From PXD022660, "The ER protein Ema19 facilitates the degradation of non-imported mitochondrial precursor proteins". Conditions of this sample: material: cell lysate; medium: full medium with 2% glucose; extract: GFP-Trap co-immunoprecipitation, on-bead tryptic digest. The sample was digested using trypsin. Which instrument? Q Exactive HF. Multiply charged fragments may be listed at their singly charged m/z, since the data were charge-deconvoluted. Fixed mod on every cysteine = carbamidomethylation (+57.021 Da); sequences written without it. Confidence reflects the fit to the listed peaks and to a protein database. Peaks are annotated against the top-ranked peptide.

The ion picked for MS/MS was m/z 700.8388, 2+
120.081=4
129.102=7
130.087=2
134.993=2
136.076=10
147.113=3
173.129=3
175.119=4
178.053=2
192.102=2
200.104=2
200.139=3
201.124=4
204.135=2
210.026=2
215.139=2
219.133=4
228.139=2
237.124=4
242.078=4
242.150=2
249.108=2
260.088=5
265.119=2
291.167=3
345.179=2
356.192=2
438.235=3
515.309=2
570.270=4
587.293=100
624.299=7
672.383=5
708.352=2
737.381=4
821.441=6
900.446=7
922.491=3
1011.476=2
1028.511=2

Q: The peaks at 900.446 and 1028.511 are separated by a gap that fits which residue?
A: The difference is 128.065, which corresponds to glutamine (Q), residue mass 128.059.

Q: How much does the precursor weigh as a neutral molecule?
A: Taking the proton mass 1.00728 off the m/z and then multiplying by 2 gives 1399.663 Da.

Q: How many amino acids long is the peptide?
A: It contains 13 residues.

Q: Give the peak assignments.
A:
y_1	147.113
y_2	204.135
y_3	291.167
y_4	438.235
y_6	624.299
y_7	737.381
y_8	900.446
y_9	1028.511
b_3	260.088
y_1-H2O	129.102
y_1-NH3	130.087
y_9-NH3	1011.476
b_3-H2O	242.078
F immonium	120.081
Y immonium	136.076

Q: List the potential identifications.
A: GSDLQYLGEFSGK
Certainty: almost certain

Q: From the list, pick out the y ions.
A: y1, y2, y3, y4, y6, y7, y8 and y9.